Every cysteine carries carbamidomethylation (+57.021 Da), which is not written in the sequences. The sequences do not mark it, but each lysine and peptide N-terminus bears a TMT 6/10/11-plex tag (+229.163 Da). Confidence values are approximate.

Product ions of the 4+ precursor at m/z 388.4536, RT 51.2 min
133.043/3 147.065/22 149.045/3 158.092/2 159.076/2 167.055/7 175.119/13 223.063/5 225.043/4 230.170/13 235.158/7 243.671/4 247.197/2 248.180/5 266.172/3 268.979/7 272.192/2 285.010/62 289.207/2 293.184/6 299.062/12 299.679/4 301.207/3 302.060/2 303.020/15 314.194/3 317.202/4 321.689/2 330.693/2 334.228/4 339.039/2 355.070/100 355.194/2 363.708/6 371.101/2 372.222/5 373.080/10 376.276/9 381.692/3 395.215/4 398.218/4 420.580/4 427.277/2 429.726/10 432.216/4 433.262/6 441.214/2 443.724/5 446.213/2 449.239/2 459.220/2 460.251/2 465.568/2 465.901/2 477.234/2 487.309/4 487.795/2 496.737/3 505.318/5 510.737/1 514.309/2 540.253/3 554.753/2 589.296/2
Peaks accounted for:
- y1, 175.12
- y4++, 266.17
- y5++, 330.69
- y6++, 395.22
- b1, 317.20
- b2, 477.23
- b4++, 381.69
- b5++, 446.21
- b6++, 510.74
- y1-NH3, 158.09
- y2-NH3, 314.19
- y3-NH3, 427.28
- y4-NH3, 514.31
- y5-H2O++, 321.69
- b2-H2O, 459.22
- a1, 289.21
- a2, 449.24
- imm. C(cam), 133.04
- cleaved tag, 230.17
Leading candidate: SCEREESLRR, probability 90%
Mods: only the fixed ones | Chemical formula: C58[13C]4H108N21[15N]O22S | Matched intensity: 15% | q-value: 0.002 | Source protein: Uncharacterized protein MISP3 (MISP3, Q96FF7) | Residues the ladder does not order: E3-R4, S7-R9

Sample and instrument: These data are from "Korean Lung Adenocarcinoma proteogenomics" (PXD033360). Source species: Homo sapiens. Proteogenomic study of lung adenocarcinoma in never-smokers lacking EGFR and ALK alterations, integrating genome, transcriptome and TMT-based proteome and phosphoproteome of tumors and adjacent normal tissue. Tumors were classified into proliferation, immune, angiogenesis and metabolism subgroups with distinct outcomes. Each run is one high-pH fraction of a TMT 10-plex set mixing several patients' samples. Recorded for this sample: material: lung tissue; clinical group: never-smoker lung adenocarcinoma without EGFR or ALK alteration; extract: tryptic peptides, high-pH reversed-phase fraction, global proteome; fraction: 6. The protein sample was treated with trypsin for digestion. MS2 spectra: HCD, acquired on Q Exactive.